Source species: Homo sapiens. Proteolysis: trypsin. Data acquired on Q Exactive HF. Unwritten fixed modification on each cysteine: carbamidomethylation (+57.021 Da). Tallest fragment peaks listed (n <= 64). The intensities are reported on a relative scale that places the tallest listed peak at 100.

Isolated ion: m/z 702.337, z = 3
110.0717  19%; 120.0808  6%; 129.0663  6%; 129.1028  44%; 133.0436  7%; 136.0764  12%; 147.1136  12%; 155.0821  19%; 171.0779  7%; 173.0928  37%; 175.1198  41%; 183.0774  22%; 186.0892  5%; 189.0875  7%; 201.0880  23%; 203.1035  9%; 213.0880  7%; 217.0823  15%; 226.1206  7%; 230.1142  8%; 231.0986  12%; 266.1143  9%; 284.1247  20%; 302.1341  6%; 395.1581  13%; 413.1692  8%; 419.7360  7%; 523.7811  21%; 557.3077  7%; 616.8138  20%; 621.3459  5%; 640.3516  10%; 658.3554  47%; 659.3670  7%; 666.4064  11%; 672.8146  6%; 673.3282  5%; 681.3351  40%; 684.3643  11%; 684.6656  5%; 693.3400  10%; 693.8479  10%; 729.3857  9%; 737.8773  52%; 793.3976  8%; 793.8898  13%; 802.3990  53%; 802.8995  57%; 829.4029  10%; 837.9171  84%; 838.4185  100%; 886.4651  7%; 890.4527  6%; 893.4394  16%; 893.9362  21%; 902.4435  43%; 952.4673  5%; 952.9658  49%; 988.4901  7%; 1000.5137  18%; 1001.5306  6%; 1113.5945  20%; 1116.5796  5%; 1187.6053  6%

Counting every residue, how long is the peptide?
18 residues long.

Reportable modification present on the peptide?
Reportable modification: yes; deamidation on Q4.

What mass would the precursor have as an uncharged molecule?
From (m/z − 1.00728) × 3 we get 2103.989 Da.

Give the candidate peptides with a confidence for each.
EATQ[Deamidated]AEIEADRSYQHSLR
Certainty: high, 99%
Alternatives: none close

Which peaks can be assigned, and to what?
y14++ 13C at 838.4185, y14++ at 837.9171, y13++ 13C at 802.8995, y13++ at 802.3990, y12++ at 737.8773, y16++ at 952.9658, y15++ at 902.4435, y1+ at 175.1198, y11++ at 681.3351, a2+ at 173.0928, b2+ at 201.0880, b2-H2O+ at 183.0774, y8++ at 523.7811, y15-H2O++ 13C at 893.9362, b3-H2O+ at 284.1247, y10++ at 616.8138, H immonium at 110.0717, y15-H2O++ at 893.4394, y13-NH3++ at 793.8898, Y immonium at 136.0764, int. TQ[Deamidated] at 231.0986, y14-NH3++ at 829.4029, y5+ at 640.3516, int. TQ[Deamidated]-CO at 203.1035, b4-H2O+ at 413.1692, y13-H2O++ at 793.3976, y17++ at 988.4901, int. TQ[Deamidated]-H2O at 213.0880, y7+ at 890.4527, b3+ at 302.1341